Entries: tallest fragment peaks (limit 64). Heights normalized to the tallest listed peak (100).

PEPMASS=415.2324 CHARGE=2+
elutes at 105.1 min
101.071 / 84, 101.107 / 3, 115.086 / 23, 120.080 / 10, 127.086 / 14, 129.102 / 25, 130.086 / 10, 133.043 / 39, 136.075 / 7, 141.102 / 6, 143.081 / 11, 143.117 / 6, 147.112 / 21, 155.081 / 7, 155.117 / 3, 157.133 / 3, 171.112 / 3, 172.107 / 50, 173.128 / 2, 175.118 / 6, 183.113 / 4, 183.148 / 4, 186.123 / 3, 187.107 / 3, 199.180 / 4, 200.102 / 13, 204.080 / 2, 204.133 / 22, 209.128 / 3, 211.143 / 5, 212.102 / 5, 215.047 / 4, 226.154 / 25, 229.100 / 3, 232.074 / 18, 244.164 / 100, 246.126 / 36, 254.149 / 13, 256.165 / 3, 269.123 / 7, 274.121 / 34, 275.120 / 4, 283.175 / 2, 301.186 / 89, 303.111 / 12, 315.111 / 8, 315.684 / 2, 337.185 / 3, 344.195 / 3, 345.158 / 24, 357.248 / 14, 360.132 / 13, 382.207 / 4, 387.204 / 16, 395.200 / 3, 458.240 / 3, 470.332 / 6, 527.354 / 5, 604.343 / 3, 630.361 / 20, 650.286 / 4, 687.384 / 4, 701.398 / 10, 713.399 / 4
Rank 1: (+57.02)-AAC(+57.02)LLPK
Conf.: 90%
Calculated mass: 828.4528 Da
Bond coverage: 6 of 6
Species: Homo sapiens
Measured neutral mass: 828.450 Da
Residues the ladder does not order: none
Fragment ions:
101.071 / 84 <a_1>, 101.107 / 3 <immonium K>, 115.086 / 23 <?>, 120.080 / 10 <?>, 127.086 / 14 <?>, 129.102 / 25 <y_1-H2O>, 130.086 / 10 <y_1-NH3>, 133.043 / 39 <immonium C(cam)>, 136.075 / 7 <?>, 141.102 / 6 <?>, 143.081 / 11 <?>, 143.117 / 6 <?>, 147.112 / 21 <y_1>, 155.081 / 7 <?>, 155.117 / 3 <?>, 157.133 / 3 <?>, 171.112 / 3 <?>, 172.107 / 50 <a_2>, 173.128 / 2 <?>, 175.118 / 6 <?>, 183.113 / 4 <?>, 183.148 / 4 <?>, 186.123 / 3 <?>, 187.107 / 3 <?>, 199.180 / 4 <?>, 200.102 / 13 <b_2>, 204.080 / 2 <?>, 204.133 / 22 <?>, 209.128 / 3 <?>, 211.143 / 5 <?>, 212.102 / 5 <?>, 215.047 / 4 <?>, 226.154 / 25 <y_2-H2O>, 229.100 / 3 <?>, 232.074 / 18 <?>, 244.164 / 100 <y_2>, 246.126 / 36 <?>, 254.149 / 13 <?>, 256.165 / 3 <?>, 269.123 / 7 <?>, 274.121 / 34 <?>, 275.120 / 4 <?>, 283.175 / 2 <?>, 301.186 / 89 <?>, 303.111 / 12 <?>, 315.111 / 8 <?>, 315.684 / 2 <y_5(2+)>, 337.185 / 3 <?>, 344.195 / 3 <?>, 345.158 / 24 <internal-AC(+57.02)L>, 357.248 / 14 <y_3>, 360.132 / 13 <b_3>, 382.207 / 4 <?>, 387.204 / 16 <internal-C(+57.02)LL>, 395.200 / 3 <?>, 458.240 / 3 <internal-AC(+57.02)LL>, 470.332 / 6 <y_4>, 527.354 / 5 <?>, 604.343 / 3 <?>, 630.361 / 20 <y_5>, 650.286 / 4 <?>, 687.384 / 4 <?>, 701.398 / 10 <y_6>, 713.399 / 4 <?>

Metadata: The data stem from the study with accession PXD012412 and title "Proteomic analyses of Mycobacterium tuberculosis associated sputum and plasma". The study's record names Mycobacterium tuberculosis and Homo sapiens. Proteins digested by filter-aided sample preparation (FASP) with trypsin; shotgun LC-MS/MS on an Ultimate 3000 nano-LC coupled to a Q Exactive mass spectrometer, data-dependent acquisition. Peptides were produced with trypsin as the protease. MS instrument: Q Exactive | fragmentation: HCD.